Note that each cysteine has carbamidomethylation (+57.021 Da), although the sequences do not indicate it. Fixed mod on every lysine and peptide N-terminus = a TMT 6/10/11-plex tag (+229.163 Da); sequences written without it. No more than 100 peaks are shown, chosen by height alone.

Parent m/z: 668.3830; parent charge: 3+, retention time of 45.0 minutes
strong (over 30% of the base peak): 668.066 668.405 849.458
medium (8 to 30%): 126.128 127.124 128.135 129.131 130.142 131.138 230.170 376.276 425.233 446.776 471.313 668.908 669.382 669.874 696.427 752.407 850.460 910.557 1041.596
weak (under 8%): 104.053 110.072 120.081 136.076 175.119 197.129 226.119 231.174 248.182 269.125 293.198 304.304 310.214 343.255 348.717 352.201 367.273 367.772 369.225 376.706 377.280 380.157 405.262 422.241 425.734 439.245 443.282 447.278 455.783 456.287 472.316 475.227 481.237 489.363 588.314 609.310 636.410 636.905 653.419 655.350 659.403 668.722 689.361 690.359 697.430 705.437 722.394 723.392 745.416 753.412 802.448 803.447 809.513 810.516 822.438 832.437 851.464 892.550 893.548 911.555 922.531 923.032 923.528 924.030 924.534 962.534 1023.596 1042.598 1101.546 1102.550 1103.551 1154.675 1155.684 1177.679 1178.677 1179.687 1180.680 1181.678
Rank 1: LQPQITMIPPSAQPPR
Estimated confidence: very high
Also possible: -
PTMs: only the fixed ones
Calculated mass: 2002.1237 Da
Bonds covered: 11 of 15
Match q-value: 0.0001
Neutral mass: 2002.127 Da
Labelled peaks: 175.119 is y1, 369.225 is y3, 655.350 is y6, 752.407 is y7, 376.706 is y7++, 849.458 is y8, 425.233 is y8++, 343.255 is b1, 471.313 is b2, 696.427 is b4, 809.513 is b5, 910.557 is b6, 1041.596 is b7, 1154.675 is b8, 352.201 is y3-NH3, 832.437 is y8-NH3, 822.438 is y15-NH3++, 892.550 is b6-H2O, 1023.596 is b7-H2O, 226.119 is int QP, 104.053 is imm. M, 230.170 is cleaved tag, 126.128 is tag reporter, 127.124 is tag reporter, 128.135 is tag reporter, 129.131 is tag reporter, 130.142 is tag reporter, 131.138 is tag reporter, 231.174 is cleaved tag iso1, 425.734 is y8++ iso1, 472.316 is b2 iso1, 697.430 is b4 iso1, 753.412 is y7 iso1, 810.516 is b5 iso1, 850.460 is y8 iso1, 851.464 is y8 iso2, 893.548 is b6-H2O iso1, 911.555 is b6 iso1, 1042.598 is b7 iso1, 1155.684 is b8 iso1

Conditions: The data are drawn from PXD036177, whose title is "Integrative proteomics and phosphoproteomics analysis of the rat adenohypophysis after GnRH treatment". The sample analysed here came from Rattus norvegicus. Experimental condition: material: adenohypophysis; multiplexed conditions: negative control and GnRH (gonadorelin) treated. The enzyme used for digestion was trypsin. Recorded with HCD fragmentation (instrument: Q Exactive HF).